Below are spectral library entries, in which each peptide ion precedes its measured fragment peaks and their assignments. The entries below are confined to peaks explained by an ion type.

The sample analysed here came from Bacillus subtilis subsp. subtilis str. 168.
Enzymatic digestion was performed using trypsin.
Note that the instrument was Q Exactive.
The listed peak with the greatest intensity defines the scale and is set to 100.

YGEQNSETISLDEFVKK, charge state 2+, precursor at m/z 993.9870
<peaks>
moz:101.071; ab:14.1; ion:Q immonium
moz:102.055; ab:8.8; ion:E immonium
moz:120.081; ab:14.2; ion:F immonium
moz:129.102; ab:100.0; ion:y1-H2O
moz:130.087; ab:14.3; ion:y1-NH3
moz:136.076; ab:36.6; ion:Y immonium
moz:147.113; ab:30.7; ion:y1
moz:187.072; ab:11.1; ion:internal-GE
moz:193.097; ab:8.4; ion:a2
moz:221.093; ab:23.6; ion:b2
moz:228.171; ab:16.1; ion:internal-VK
moz:240.097; ab:20.6; ion:internal-EQ-H2O
moz:243.110; ab:15.2; ion:internal-QN
moz:245.078; ab:14.5; ion:internal-DE
moz:258.108; ab:17.3; ion:internal-EQ
moz:275.208; ab:53.9; ion:y2
moz:315.130; ab:23.5; ion:internal-GEQ
moz:350.135; ab:29.7; ion:b3
moz:392.145; ab:8.6; ion:internal-DEF
moz:478.194; ab:20.4; ion:b4
moz:521.339; ab:17.3; ion:y4
moz:650.384; ab:11.4; ion:y5
moz:765.426; ab:16.7; ion:y6
moz:965.532; ab:91.4; ion:y8
moz:985.474; ab:15.5; ion:precursor-NH3 2+
moz:1078.612; ab:24.3; ion:y9
moz:1179.659; ab:40.6; ion:y10
moz:1308.702; ab:10.4; ion:y11
moz:1309.716; ab:11.9; ion:y11 isotope
moz:1395.726; ab:21.8; ion:y12
moz:1509.758; ab:41.1; ion:y13
moz:1986.965; ab:50.6; ion:precursor
</peaks>
Certainty: secure, 99%